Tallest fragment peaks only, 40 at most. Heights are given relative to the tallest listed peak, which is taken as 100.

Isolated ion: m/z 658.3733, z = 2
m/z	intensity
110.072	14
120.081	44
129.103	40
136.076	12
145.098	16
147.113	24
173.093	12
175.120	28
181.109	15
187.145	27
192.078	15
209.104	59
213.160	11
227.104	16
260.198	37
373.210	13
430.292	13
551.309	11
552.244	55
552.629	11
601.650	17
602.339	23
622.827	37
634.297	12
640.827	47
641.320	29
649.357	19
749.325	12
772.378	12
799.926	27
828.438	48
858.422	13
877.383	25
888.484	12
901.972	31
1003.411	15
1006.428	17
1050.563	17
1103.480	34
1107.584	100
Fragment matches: 175.120 (y1); 187.145 (a2); 430.292 (y3); 551.309 (y10^2); 602.339 (y5); 649.357 (precursor-H2O^2)
Candidate peptides:
1) LTGILTDGDVRR (very likely, 90%)
Theoretical neutral mass: 1314.7256 Da
Intensity explained: 12%
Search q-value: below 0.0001
From protein: Carbohydrate isomerase, KpsF/GutQ family (DVU_0160, Q72FQ3)
Protein positions: 247-258
Measured neutral mass: 1314.732 Da
Order not fixed by the main ion series: L1-T2, G3-D7, G8-D9, V10-R11
Probable second peptide in the scan: TLPEQDSGEWR/2 at m/z 659.31, with 634.297 (y5); 749.325 (y6); 877.383 (y7); 1006.428 (y8); 1103.480 (y9)

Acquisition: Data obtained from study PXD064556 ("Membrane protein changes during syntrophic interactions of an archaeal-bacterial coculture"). Organisms in this study: Nitratidesulfovibrio vulgaris str. Hildenborough and Methanococcus maripaludis S2. Recorded for this sample: material: whole cells; medium: CCMA medium, anaerobic, 37 °C; time: stationary phase. Digest: trypsin. Which instrument and fragmentation? Orbitrap Exploris 480 and HCD.